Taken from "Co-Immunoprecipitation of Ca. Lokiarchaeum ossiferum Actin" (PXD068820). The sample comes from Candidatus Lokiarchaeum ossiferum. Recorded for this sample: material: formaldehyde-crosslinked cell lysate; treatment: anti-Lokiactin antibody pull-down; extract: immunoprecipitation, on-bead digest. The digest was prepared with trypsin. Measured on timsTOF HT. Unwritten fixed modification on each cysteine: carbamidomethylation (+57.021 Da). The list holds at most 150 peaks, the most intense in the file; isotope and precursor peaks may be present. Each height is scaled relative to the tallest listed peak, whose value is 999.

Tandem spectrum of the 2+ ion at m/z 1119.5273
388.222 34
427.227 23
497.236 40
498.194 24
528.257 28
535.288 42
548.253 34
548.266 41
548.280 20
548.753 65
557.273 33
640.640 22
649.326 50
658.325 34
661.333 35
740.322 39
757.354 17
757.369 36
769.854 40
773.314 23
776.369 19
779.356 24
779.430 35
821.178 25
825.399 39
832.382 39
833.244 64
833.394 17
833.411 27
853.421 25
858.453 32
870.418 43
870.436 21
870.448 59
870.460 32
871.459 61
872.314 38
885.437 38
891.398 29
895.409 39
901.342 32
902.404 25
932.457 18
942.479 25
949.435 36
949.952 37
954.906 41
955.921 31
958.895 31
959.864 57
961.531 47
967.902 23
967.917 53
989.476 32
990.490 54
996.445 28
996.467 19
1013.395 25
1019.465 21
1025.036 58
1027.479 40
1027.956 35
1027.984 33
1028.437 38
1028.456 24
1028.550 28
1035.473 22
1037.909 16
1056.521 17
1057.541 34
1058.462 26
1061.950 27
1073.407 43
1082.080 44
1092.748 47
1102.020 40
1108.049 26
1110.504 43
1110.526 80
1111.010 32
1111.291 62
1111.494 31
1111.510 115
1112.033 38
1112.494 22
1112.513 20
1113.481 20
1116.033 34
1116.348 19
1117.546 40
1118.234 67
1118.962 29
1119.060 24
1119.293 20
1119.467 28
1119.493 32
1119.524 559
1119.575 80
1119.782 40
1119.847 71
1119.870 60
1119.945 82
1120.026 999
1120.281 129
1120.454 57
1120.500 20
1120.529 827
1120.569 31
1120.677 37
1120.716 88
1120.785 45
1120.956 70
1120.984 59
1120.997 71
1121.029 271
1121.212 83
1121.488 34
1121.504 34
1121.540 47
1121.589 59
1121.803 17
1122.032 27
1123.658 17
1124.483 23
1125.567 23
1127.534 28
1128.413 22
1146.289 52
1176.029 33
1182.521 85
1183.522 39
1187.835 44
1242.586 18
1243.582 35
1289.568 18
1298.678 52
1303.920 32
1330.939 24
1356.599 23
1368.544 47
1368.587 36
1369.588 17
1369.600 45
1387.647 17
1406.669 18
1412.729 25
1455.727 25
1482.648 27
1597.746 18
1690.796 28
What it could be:
#1 ALTGGGWNIWADYGDIMNQR, high
Elemental formula: C99H144N28O30S
Theoretical neutral mass: 2237.0324 Da
Precursor error: +3.4 ppm
Matched intensity: 18%
Cleavages seen: 9 of 19
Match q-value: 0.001
Protein match: Ketoisovalerate oxidoreductase subunit VorA (NEF87_002421, A0ABY6HRK0)
Measured neutral mass: 2237.040 Da
Assignments: 548.266: y4; 661.333: y5; 740.322: b8-NH3; 757.369: b8; 776.369: y6; 853.421: b9-NH3; 870.448: b9; 871.459: b9 13C; 891.398: y14 2+; 967.917: y17-H2O 2+; 996.467: y8; 1027.479: y18 2+; 1027.984: y18 2+ 13C; 1056.521: b10; 1110.526: precursor-H2O 2+; 1119.524: precursor 2+; 1182.521: y10; 1183.522: y10 13C; 1242.586: b12; 1368.587: y11; 1369.588: y11 13C; 1369.600: y11 13C; 1387.647: b13-H2O; 1690.796: b16